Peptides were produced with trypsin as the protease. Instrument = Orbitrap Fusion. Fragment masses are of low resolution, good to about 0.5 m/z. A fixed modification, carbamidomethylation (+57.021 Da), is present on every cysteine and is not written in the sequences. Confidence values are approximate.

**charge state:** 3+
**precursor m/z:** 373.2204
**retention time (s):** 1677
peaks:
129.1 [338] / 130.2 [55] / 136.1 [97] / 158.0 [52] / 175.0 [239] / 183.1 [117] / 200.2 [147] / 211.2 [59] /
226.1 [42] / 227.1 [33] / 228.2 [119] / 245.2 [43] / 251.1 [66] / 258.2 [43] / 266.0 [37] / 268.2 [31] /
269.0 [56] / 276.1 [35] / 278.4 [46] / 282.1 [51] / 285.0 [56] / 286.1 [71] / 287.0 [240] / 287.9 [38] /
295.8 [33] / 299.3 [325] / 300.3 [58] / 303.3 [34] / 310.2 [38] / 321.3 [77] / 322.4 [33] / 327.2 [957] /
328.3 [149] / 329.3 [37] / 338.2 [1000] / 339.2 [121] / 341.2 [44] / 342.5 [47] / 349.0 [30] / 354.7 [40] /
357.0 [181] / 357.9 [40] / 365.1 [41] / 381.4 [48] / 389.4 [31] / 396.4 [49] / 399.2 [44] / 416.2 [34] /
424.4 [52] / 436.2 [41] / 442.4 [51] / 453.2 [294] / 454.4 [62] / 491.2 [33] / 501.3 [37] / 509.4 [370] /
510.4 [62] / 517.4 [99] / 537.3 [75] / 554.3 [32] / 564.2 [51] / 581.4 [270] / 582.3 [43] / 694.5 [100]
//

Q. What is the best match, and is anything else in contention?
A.
1) RAVPLKDYR, very high, 99%

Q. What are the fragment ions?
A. a1 (129.1), Imm-Y (136.1), y1 (175.0), a2 (200.2), b2-NH3 (211.2), b2 (228.2), a3 (299.3), b3-NH3 (310.2), b3 (327.2), y2 (338.2), b4 (424.4), y3 (453.2), y3 isotope (454.4), b5 (537.3), y4 (581.4), y4 isotope (582.3), y5 (694.5)

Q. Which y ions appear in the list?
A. y1, y2, y3, y4 and y5.

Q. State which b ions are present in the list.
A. b2, b3, b4 and b5.

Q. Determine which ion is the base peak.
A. m/z 338.2 represents y2, namely the last 2 residues (YR), charge 1+.